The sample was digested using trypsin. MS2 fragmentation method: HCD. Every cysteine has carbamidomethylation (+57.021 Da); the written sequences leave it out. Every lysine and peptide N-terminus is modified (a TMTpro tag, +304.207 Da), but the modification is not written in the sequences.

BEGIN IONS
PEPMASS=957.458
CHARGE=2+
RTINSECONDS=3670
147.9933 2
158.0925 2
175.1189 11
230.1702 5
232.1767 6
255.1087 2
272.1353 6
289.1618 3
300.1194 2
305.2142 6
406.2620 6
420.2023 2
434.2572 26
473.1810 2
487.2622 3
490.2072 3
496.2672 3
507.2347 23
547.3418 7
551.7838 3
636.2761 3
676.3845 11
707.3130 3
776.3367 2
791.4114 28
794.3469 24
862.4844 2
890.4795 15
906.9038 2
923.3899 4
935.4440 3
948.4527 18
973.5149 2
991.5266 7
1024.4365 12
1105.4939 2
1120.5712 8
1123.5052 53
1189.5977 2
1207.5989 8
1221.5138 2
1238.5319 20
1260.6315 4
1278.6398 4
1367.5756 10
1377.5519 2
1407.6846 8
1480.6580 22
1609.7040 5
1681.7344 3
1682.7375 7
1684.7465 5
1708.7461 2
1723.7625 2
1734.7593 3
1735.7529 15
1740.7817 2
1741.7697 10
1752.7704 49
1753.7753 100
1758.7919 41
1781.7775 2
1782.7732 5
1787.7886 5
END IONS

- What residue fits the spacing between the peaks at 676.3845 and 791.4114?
  gap=115.0269; residue=aspartate (D); residue mass=115.0269

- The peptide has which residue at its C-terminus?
  Residue: arginine (R).

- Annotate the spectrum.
  y1 +R 175.1189 | y2 +N 289.1618 | y3 +M 420.2023 | y4 +S 507.2347 | y5 +E 636.2761 | y6 +A 707.3130 | y7 +S 794.3469 | y8 +E 923.3899 | y9 +T 1024.4365 | y10 +V 1123.5052 | y11 +D 1238.5319 | y12 +E 1367.5756 | y13 +L 1480.6580 | b1 +E 434.2572 | b2 +L 547.3418 | b3 +E 676.3845 | b4 +D 791.4114 | b5 +V 890.4795 | b6 +T 991.5266 | b7 +E 1120.5712 | b8 +S 1207.5989 | b9 +A 1278.6398 | b10 +E 1407.6846 | y1-NH3 158.0925 | y2-NH3 272.1353 | y4-NH3 490.2072 | y7-H2O 776.3367 | y10-H2O 1105.4939 | y11-NH3 1221.5138 | b6-H2O 973.5149 | b8-H2O 1189.5977 | b9-H2O 1260.6315 | a1 406.2620 | a5 862.4844 | prec-H2O^2+ 948.4527 | tag ion 305.2142

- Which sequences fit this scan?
  * ELEDVTESAESMNR (prob. 0.99)

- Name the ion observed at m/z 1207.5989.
  The peak at m/z 1207.5989 is b8: the first 8 residues (ELEDVTES), charge 1+.